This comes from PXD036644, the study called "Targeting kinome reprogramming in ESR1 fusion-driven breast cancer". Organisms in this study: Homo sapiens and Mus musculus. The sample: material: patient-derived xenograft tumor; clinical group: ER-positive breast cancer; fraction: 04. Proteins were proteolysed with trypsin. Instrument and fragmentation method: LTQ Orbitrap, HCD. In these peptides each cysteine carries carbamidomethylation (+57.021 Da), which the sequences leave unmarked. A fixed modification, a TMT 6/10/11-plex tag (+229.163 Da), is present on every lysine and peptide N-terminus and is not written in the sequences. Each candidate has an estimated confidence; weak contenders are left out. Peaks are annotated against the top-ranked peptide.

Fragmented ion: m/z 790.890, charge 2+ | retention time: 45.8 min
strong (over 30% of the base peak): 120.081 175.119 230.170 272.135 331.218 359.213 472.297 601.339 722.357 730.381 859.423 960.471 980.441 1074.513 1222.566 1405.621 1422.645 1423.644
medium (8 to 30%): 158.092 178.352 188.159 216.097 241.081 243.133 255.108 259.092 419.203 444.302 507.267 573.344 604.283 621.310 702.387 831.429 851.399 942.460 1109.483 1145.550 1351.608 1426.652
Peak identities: y(1) at 175.12; y(4) at 507.27; y(5) at 621.31; y(6) at 722.36; y(7) at 851.40; y(8) at 980.44; y(9) at 1109.48; y(10) at 1222.57; b(1) at 359.21; b(2) at 472.30; b(3) at 601.34; b(4) at 730.38; b(5) at 859.42; b(6) at 960.47; b(7) at 1074.51; b(8) at 1145.55; y(1)-17 at 158.09; y(2)-17 at 272.14; y(3)-17 at 419.20; y(5)-17 at 604.28; b(6)-18 at 942.46; a(1) at 331.22; a(2) at 444.30; a(3) at 573.34; a(4) at 702.39; a(5) at 831.43; int(TN) at 216.10; int(EE-18) at 241.08; int(LE) at 243.13; int(EE) at 259.09; immonium F at 120.08; cleaved tag at 230.17
First choice: ELEEETNAFNR
Confidence: very high, 99%
Modifications: only the fixed ones
Chemical formula: C64[13C]4H106N17[15N]O25
Matched intensity: 84%
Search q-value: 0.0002
Protein match: Septin-8 (SEPTIN8, Q92599)
Position in protein: 390-400
Order not shown by the fragments: F9-N10